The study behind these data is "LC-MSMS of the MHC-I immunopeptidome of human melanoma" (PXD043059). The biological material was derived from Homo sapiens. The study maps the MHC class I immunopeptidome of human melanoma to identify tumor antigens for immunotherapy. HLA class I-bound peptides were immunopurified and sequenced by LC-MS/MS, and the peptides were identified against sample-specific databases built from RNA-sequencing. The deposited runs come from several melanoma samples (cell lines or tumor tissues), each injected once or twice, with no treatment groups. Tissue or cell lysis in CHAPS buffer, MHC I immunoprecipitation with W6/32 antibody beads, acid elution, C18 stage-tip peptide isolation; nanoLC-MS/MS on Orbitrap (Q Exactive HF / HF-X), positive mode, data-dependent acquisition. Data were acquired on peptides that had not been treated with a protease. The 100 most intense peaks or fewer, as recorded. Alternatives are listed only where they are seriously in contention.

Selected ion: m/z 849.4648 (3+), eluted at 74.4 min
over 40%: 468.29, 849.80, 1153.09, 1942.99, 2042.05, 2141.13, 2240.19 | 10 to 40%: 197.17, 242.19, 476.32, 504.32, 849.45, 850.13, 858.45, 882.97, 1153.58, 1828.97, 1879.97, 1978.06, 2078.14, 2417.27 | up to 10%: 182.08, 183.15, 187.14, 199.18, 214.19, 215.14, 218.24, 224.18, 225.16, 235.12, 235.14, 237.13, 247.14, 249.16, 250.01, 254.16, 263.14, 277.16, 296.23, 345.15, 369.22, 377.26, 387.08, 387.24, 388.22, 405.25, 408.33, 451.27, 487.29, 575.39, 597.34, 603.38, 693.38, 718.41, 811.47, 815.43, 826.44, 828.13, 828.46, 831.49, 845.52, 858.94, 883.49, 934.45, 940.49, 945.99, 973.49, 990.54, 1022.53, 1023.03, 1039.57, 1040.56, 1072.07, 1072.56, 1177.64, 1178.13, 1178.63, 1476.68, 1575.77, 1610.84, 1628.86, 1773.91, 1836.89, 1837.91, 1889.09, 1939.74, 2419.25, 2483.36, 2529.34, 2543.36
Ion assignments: 215.14 (y2 +PV), 468.29 (y4 +PR), 597.34 (y5 +E), 811.47 (y7 +TI), 693.38 (y12^2), 1628.86 (y14 +NE), 858.45 (y15^2 +S), 1828.97 (y16 +L), 1153.09 (y20^2), 242.19 (b2 +KI), 405.25 (b3 +Y), 504.32 (b4 +V), 603.38 (b5 +V), 718.41 (b6 +D), 831.49 (b7 +L), 451.27 (y4-NH3), 1610.84 (y14-H2O), 826.44 (y15-CH4SO^2), 2078.14 (y19-CH4SO), 224.18 (b2-H2O), 225.16 (b2-NH3), 387.24 (b3-H2O), 388.22 (b3-NH3), 487.29 (b4-NH3), 214.19 (a2), 377.26 (a3), 476.32 (a4), 575.39 (a5), 828.13 (precursor-CH4SO^3), 1153.58 (y20^2 13C)
Plausible peptides: {"KIYVVDLSNERAM(+15.99)SLTIEPRPV": "very high"}
Modifications: oxidation on M13
Formula: C112H188N30O35S
Error: +5.9 ppm
Bonds covered: 12 of 21
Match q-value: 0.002
Protein: CUB domain-containing protein 1 (CDCP1, Q9H5V8)
Observed mass: 2545.373 Da